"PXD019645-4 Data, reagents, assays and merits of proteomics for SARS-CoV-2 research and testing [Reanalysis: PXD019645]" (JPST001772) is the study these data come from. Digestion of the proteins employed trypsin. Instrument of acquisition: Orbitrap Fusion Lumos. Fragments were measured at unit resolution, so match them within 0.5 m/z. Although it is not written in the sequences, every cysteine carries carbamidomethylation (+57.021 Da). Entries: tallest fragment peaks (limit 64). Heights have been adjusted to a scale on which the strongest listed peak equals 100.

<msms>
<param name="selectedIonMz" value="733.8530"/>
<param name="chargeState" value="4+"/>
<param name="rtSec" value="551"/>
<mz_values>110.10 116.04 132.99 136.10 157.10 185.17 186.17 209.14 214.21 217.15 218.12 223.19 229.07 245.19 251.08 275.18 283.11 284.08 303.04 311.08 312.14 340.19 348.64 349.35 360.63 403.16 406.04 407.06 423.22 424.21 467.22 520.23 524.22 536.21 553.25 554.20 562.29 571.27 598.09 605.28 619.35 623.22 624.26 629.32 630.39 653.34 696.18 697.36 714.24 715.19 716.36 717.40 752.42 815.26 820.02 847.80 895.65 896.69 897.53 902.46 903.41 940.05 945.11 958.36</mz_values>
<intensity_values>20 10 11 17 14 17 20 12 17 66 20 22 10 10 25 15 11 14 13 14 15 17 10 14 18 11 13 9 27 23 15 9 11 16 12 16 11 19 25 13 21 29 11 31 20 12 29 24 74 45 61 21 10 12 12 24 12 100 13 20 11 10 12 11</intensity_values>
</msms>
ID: HISESCPFPSPGGQLAEVHSVSPEQGAK, confident
Calculated monoisotopic mass: 2931.3821 Da
Error: +0.3 ppm
Intensity explained: 34%
Bond coverage: 12 of 27
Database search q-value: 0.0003
Residues the ladder does not order: H1-I2, S3-E4, P7-F8, P9-V18, S20-V21, P23-E24, A27-K28
Peak assignments:
110.10 → H immonium
218.12 → y2
223.19 → a2
251.08 → b2
275.18 → y3
403.16 → y4
467.22 → b4
520.23 → y10++
536.21 → b5-H2O
554.20 → b5
629.32 → y6
714.24 → b6
715.19 → b6 iso1
716.36 → y7
717.40 → y7 iso1
902.46 → y9
903.41 → y9 iso1
958.36 → b8